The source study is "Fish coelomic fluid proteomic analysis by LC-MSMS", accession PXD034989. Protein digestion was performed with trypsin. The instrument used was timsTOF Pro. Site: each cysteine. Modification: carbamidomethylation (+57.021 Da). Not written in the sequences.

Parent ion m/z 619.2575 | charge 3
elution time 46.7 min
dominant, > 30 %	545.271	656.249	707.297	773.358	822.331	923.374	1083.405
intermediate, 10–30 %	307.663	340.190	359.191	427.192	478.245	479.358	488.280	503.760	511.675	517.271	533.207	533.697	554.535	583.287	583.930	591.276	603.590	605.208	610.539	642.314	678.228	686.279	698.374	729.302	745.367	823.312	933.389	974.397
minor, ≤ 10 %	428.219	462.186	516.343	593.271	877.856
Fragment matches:
707.297 y(6)
822.331 y(7)
923.374 y(8)
462.186 y(8)++
1083.405 y(9)
656.249 y(11)++
877.856 y(14)++
359.191 b(3)
545.271 b(4)
642.314 b(5)
773.358 b(6)
933.389 b(7)
533.207 y(9)-H2O++
533.697 y(9)-NH3++
517.271 a(4)
745.367 a(6)
Ranked matches:
* TKEWPMCTDDDWGSK (secure)
PTMs: only the fixed ones
Molecular formula: C79H114N20O28S2
Monoisotopic mass: 1854.7553 Da
Explained intensity: 63%
Cleavages seen: 8 of 14
Order not fixed by the main ion series: K2-E3, D10-K15